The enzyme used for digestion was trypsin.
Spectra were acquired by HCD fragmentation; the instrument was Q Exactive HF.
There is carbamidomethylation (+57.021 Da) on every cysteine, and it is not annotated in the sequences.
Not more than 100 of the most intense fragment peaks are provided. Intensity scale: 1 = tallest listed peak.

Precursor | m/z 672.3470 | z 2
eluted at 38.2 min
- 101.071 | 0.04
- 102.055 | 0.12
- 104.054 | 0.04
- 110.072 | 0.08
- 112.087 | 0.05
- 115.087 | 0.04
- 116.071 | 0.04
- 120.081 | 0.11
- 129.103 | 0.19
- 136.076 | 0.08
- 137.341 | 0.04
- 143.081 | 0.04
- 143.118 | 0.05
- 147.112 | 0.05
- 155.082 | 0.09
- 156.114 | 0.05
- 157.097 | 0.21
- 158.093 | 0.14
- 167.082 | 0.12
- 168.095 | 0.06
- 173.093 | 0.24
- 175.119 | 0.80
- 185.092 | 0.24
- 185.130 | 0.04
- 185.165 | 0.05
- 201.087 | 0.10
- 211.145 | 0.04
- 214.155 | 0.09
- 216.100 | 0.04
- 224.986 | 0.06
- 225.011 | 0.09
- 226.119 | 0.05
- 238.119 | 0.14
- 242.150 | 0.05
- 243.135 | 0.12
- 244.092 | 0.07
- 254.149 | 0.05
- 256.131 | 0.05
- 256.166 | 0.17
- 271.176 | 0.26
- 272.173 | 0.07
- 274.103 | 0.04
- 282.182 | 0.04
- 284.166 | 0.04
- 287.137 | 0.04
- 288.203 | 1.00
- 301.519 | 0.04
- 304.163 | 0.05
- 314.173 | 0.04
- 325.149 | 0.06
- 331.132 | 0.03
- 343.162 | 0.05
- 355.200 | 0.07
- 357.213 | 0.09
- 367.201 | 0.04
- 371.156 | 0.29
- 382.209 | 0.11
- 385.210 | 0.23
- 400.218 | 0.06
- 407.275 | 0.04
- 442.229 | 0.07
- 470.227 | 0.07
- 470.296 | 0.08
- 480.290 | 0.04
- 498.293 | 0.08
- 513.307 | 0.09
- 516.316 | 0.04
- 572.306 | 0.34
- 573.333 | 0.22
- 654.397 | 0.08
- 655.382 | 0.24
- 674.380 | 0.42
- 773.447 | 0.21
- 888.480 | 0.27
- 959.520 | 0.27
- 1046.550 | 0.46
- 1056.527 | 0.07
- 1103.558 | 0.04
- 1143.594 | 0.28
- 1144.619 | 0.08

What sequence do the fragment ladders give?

Neutral precursor mass: 1342.679 Da, from m/z 672.3470 at charge 2+.

y ladder, read from the C-terminal end, beginning with water plus a proton (19.018):
y1 175.119: +156.101 = R
y2 304.163: +129.044 = E
y4 516.316: +212.153 = possibly L/I + V (order not shown)
y5 573.333: +57.017 = G
y6 674.380: +101.047 = T
y7 773.447: +99.067 = V
y8 888.480: +115.033 = D
y9 959.520: +71.040 = A
y10 1046.550: +87.030 = S
y11 1143.594: +97.044 = P
Delta mass, final y ion to intact peptide (MH+): 200.09 = possibly A + E (order not shown)

So far the sequence reads <gap 200.09>PSADVTG<gap 212.153>ER, with masses in place of the unread parts.

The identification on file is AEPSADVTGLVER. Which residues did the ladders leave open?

Gap 200.09 -> AE (200.080)
Gap 212.153 -> LV (212.152)
The whole peptide comes to 1342.673 Da, against 1342.679 measured.

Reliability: 0.99
Marked peaks: 102.055 Imm-E; 112.087 Imm-R-NH3; 158.093 y1-NH3; 173.093 a2; 175.119 y1; 201.087 b2; 238.119 internal PSA-H2O; 256.131 internal PSA; 274.103 internal SAD; 287.137 y2-NH3; 304.163 y2; 371.156 internal PSAD; 470.227 internal PSADV; 516.316 y4; 572.306 y11++; 573.333 y5; 674.380 y6; 773.447 y7; 888.480 y8; 959.520 y9; 1046.550 y10; 1143.594 y11